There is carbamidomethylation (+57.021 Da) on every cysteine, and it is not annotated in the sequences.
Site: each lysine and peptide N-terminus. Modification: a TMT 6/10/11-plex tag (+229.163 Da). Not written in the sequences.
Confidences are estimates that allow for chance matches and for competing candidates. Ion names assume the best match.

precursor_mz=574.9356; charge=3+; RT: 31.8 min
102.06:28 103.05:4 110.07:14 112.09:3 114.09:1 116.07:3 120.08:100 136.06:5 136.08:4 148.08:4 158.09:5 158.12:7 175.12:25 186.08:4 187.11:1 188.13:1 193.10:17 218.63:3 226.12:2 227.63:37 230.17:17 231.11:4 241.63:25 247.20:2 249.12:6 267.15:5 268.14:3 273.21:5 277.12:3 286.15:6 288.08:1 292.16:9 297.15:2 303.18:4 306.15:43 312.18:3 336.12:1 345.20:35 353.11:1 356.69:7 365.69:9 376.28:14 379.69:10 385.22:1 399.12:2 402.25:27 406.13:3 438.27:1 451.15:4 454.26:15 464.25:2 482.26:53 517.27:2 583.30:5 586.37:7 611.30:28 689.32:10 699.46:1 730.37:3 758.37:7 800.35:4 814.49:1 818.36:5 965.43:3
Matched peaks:
y1+	175.12
y2+	303.18
y3+	402.25
y4+	517.27
y6+	689.32
y7+	818.36
y8+	965.43
b1+	345.20
b2+	482.26
b2++	241.63
b3+	611.30
b3++	306.15
b4+	758.37
b4++	379.69
y1-NH3+	158.09
y2-NH3+	286.15
y3-NH3+	385.22
y7-H2O+	800.35
b2-H2O+	464.25
b3-H2O++	297.15
a2+	454.26
a3+	583.30
a4+	730.37
int. EF-CO	249.12
int. EF	277.12
int. DGD	288.08
E immonium	102.06
H immonium	110.07
R-NH3 immonium	112.09
F immonium	120.08
tag ion	230.17
Peptide: DHEFFEDGDVQR
Conf.: 99%
Modified residues: only the fixed ones | Elemental formula: C72[13C]4H108N19[15N]O26 | Precursor mass error: +0.1 ppm | Explained intensity: 74% | Bonds covered: 10 of 11 | Residues whose order the peaks leave open: D7-G8

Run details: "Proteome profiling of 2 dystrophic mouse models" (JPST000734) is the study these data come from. Derived from Mus musculus. The sample: strain: C57BL/6 background; material: tibialis anterior muscle; health: mixed: healthy and Duchenne muscular dystrophy models; multiplexed genotypes: wild type, mdx, mdx52 (3 mice each); fraction: IEF fraction 18. Peptides were generated by digestion with trypsin. Spectra were recorded on Q Exactive using HCD fragmentation.